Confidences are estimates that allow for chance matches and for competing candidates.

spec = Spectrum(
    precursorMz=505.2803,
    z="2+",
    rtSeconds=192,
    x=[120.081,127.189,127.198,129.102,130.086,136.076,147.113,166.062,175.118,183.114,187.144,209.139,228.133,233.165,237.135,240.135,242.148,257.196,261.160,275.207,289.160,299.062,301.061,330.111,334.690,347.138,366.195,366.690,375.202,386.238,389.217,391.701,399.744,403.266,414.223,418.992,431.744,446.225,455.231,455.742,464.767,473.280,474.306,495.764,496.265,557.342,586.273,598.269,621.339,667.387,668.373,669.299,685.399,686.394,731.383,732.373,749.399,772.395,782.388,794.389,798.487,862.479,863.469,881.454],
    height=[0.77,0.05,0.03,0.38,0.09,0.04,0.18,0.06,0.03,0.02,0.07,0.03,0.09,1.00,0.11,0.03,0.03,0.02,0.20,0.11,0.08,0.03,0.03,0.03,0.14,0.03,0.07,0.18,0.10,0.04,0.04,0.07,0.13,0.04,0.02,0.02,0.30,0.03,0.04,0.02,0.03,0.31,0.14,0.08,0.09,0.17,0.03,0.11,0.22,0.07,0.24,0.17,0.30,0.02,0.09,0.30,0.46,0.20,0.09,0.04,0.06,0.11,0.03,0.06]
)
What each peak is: 120.081 (F immonium) | 129.102 (y1-H2O) | 130.086 (y1-NH3) | 147.113 (y1) | 233.165 (a2) | 242.148 (int LQ) | 257.196 (y2-H2O) | 261.160 (b2) | 275.207 (y2) | 347.138 (int QM[Oxidation]A) | 366.690 (y6-NH3^2) | 375.202 (y6^2) | 386.238 (y3-NH3) | 389.217 (b3) | 399.744 (y7-CH4SO^2) | 403.266 (y3) | 431.744 (y7^2) | 473.280 (precursor-CH4SO^2) | 474.306 (y4) | 557.342 (y5-CH4SO) | 621.339 (y5) | 685.399 (y6-CH4SO) | 732.373 (y6-NH3) | 749.399 (y6) | 798.487 (y7-CH4SO) | 862.479 (y7)
Peptide call: FLQM[Oxidation]AQKK
Match confidence: 99%
Not ruled out: -
Mods: oxidation on M4; Theoretical neutral mass: 1008.5426 Da; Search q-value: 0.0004; Protein match: Clathrin heavy chain (CLTC, A0A2B4RPA9); Position in protein: 1065-1072; Organism: Stylophora pistillata; Neutral mass: 1008.546 Da

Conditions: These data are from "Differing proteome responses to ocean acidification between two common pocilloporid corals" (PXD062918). The sample under study is from Stylophora pistillata. Recorded for this sample: material: whole body tissue; treatment: seawater pCO2 ~480 ppm (control); time: 62 days; medium: seawater at 28 C; method: Q Exactive HF, label-free. The proteins had been digested by trypsin. The experiment used HCD for fragmentation.